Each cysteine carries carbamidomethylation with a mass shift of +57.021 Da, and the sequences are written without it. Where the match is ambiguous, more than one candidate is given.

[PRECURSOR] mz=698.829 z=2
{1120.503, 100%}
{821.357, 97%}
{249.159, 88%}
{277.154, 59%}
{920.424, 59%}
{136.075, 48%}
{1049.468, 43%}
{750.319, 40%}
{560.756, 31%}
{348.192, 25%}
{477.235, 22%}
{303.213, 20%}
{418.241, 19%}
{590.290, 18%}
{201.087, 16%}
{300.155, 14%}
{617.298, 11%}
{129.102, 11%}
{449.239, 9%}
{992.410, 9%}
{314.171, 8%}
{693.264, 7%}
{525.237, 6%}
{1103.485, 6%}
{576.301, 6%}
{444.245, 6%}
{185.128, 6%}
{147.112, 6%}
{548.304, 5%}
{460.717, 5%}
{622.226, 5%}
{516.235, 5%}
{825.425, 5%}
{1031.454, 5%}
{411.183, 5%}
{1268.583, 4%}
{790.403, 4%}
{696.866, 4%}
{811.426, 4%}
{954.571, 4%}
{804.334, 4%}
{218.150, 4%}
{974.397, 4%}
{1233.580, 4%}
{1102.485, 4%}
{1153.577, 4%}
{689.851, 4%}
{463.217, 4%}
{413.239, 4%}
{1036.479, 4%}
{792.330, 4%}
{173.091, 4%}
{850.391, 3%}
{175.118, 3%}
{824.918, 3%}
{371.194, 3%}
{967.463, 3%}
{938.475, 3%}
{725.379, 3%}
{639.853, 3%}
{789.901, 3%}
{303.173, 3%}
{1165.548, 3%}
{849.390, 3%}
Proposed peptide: YLAEVACGDDRK 0.99
Molecular formula: C58H93N17O21S
Cleavages seen: 10 of 11
Species: Homo sapiens
Observed mass: 1395.643 Da
Residues the ladder does not order: G8-D9
Fragment ions:
{1120.503, 100%} "y10"
{821.357, 97%} "y7"
{249.159, 88%} "a2"
{277.154, 59%} "b2"
{920.424, 59%} "y8"
{136.075, 48%} "immonium Y"
{1049.468, 43%} "y9"
{750.319, 40%} "y6"
{560.756, 31%} "y10²⁺"
{348.192, 25%} "b3"
{477.235, 22%} "b4"
{303.213, 20%} "y2"
{418.241, 19%} "y3"
{590.290, 18%} "y5"
{201.087, 16%} "internal-AE"
{300.155, 14%} "internal-AEV"
{617.298, 11%} "y11²⁺"
{129.102, 11%} "y1-H2O"
{449.239, 9%} "a4"
{992.410, 9%} "none"
{314.171, 8%} "internal-LAE"
{693.264, 7%} "none"
{525.237, 6%} "y9²⁺"
{1103.485, 6%} "y10-NH3"
{576.301, 6%} "b5"
{444.245, 6%} "none"
{185.128, 6%} "internal-LA"
{147.112, 6%} "y1"
{548.304, 5%} "a5"
{460.717, 5%} "y8²⁺"
{622.226, 5%} "none"
{516.235, 5%} "none"
{825.425, 5%} "none"
{1031.454, 5%} "y9-H2O"
{411.183, 5%} "y7²⁺"
{1268.583, 4%} "none"
{790.403, 4%} "none"
{696.866, 4%} "none"
{811.426, 4%} "none"
{954.571, 4%} "none"
{804.334, 4%} "y7-NH3"
{218.150, 4%} "none"
{974.397, 4%} "none"
{1233.580, 4%} "y11"
{1102.485, 4%} "y10-H2O"
{1153.577, 4%} "none"
{689.851, 4%} "none"
{463.217, 4%} "none"
{413.239, 4%} "internal-LAEV"
{1036.479, 4%} "none"
{792.330, 4%} "none"
{173.091, 4%} "internal-AE-CO"
{850.391, 3%} "none"
{175.118, 3%} "none"
{824.918, 3%} "none"
{371.194, 3%} "internal-AEVA"
{967.463, 3%} "none"
{938.475, 3%} "none"
{725.379, 3%} "none"
{639.853, 3%} "none"
{789.901, 3%} "none"
{303.173, 3%} "none"
{1165.548, 3%} "none"
{849.390, 3%} "none"

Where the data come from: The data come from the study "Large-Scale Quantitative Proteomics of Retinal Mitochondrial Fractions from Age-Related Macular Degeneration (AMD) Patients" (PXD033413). Sampled organism(s): Homo sapiens. Recorded for this sample: material: retinal pigment epithelium, organelle-enriched fraction; clinical group: no AMD (Minnesota Grading System stage 1). Cleavage enzyme: trypsin. Spectra from Orbitrap Fusion Lumos.